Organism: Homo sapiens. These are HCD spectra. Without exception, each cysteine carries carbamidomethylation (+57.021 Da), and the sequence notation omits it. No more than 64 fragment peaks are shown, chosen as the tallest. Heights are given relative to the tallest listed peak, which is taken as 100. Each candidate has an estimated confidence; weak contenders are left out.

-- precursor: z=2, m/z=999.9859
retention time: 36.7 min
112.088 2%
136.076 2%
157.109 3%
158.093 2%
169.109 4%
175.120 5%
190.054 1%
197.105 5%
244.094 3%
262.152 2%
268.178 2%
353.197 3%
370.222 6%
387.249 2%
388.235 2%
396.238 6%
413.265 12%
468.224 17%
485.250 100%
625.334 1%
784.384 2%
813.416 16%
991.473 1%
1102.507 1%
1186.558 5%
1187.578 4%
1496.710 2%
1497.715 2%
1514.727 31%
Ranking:
1. RGVGDPAMISSDTSYLSSR, good
PTMs: none
Chemical formula: C82H135N25O31S
Calculated monoisotopic mass: 1997.9477 Da
Error: +4.8 ppm
Matched intensity: 85%
Bonds covered: 8 of 18
Protein: 1-aminocyclopropane-1-carboxylate synthase-like protein 1 (ACCS, Q96QU6)
Position in protein: 48-66
Species: Homo sapiens
Precursor neutral mass: 1997.957 Da
Fragment assignments:
y1: 175.120
y2: 262.152
y5: 625.334
y7: 813.416
y10: 1102.507
y14: 1514.727
b4: 370.222
b5: 485.250
b8: 784.384
b12: 1186.558
y1-H2O: 157.109
y1-NH3: 158.093
y14-H2O: 1496.710
b2-NH3: 197.105
b4-NH3: 353.197
b5-NH3: 468.224
prec-NH3 2+: 991.473
immonium R-NH3: 112.088
immonium Y: 136.076
y14-H2O isotope: 1497.715